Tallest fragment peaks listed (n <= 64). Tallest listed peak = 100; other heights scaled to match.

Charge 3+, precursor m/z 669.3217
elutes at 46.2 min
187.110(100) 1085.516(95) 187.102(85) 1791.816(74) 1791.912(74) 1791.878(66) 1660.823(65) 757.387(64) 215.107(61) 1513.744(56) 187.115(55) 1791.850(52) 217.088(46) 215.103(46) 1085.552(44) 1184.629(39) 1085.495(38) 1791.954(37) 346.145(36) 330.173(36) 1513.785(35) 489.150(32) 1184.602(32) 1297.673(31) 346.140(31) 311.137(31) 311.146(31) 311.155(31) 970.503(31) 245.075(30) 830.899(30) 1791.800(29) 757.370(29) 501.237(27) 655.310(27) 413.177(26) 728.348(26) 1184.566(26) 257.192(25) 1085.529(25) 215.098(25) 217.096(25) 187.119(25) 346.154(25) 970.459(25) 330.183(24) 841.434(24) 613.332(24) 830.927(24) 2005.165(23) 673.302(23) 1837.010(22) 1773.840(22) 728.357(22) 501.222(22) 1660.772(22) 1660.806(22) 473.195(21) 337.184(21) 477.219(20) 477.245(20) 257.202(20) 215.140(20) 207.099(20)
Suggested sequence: DVMFSELVDELDLTDKH, 99%
Mods: none
Mass error: +4.1 ppm
Intensity explained: 28%
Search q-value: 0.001
Protein: Disheveled-associated activator of morphogenesis 1 (DAAM1, Q9Y4D1)
Residues: 54-70
Protein's organism: Homo sapiens
Neutral mass: 2004.943 Da
Order not fixed by the main ion series: D1-V2, S5-E6, L13-H17
Identified fragments: 187.11 a2, 215.10 b2, 346.15 b3, 613.33 y5, 728.36 y6, 757.37 y13++, 830.90 y14++, 841.43 y7, 970.50 y8, 1085.52 y9, 1184.57 y10, 1297.67 y11, 1513.74 y13, 1660.81 y14, 1773.84 y15-H2O, 1791.85 y15

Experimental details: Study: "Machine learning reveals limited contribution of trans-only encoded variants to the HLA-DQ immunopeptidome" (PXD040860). Sample origin: Homo sapiens. Sample details: run type: fraction series; strain: IHW09063; material: HLA-homozygous B lymphoblastoid cells; medium: RPMI with 15% fetal bovine serum and sodium pyruvate; extract: HLA-DQ-bound peptides (SPVL3 antibody affinity eluate); fraction: RP-HPLC fraction 26. No protease digestion was performed before the peptides were measured. Spectrometer: TripleTOF 5600.